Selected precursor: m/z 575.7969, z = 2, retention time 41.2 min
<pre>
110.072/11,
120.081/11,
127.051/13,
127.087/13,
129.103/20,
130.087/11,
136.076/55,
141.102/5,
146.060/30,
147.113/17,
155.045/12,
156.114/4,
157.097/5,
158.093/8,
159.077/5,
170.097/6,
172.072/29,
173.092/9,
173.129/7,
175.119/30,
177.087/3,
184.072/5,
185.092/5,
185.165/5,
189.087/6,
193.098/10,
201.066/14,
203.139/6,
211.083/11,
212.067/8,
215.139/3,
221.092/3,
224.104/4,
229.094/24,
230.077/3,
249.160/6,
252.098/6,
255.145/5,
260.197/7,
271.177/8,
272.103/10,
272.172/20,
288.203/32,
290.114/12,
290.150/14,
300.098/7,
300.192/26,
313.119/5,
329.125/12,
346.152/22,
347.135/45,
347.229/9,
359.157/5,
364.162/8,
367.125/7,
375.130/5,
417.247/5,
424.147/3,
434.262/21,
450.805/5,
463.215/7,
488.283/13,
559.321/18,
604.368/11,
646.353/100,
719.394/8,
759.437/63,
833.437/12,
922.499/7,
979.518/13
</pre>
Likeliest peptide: GNGYISAAELR
Estimated confidence: almost certain
Calculated monoisotopic mass: 1149.5778 Da
Bonds covered: 9 of 10
Explained peaks:
ion	m/z
y6	646.353
y7	759.437
Y immonium	136.076
y2	288.203
y1	175.119
b2	172.072
b3	229.094
y5	559.321
y4	488.283
y9	979.518
b2-NH3	155.045
b3-H2O	211.083
int. GY-CO	193.098
y1-NH3	158.093
b3-NH3	212.067
y2-NH3	271.177
y8	922.499
int. SAAE	359.157
b4-NH3	375.130
y3	417.247
int. SA	159.077
int. GY	221.092

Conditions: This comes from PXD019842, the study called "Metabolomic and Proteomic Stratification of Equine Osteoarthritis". The biological source of the sample is Equus caballus. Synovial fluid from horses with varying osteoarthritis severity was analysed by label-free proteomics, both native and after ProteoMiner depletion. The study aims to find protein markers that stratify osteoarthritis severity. Proteins were cut into peptides with trypsin. Recorded on Q Exactive.